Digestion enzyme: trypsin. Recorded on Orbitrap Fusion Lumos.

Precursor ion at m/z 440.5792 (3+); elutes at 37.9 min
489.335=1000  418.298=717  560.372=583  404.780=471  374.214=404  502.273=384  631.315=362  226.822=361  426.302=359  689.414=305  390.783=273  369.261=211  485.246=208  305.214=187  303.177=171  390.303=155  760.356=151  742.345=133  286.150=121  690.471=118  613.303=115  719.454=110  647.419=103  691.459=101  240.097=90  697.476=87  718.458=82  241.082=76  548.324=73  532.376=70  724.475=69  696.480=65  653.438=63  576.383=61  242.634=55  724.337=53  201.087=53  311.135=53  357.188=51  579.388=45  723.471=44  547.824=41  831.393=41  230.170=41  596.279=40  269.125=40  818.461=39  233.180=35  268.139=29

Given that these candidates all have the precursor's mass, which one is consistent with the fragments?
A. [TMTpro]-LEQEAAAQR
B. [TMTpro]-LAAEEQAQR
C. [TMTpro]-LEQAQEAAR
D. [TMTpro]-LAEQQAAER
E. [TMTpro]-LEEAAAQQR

Answer: B

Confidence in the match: high
Fragment matches: 303.18 -> y2, 374.21 -> y3, 502.27 -> y4, 631.32 -> y5, 760.36 -> y6, 831.39 -> y7, 418.30 -> b1, 489.34 -> b2, 560.37 -> b3, 689.41 -> b4, 818.46 -> b5, 286.15 -> y2-NH3, 357.19 -> y3-NH3, 485.25 -> y4-NH3, 613.30 -> y5-H2O, 742.35 -> y6-H2O, 390.30 -> a1, 532.38 -> a3, 201.09 -> int(AE), 305.21 -> intact tag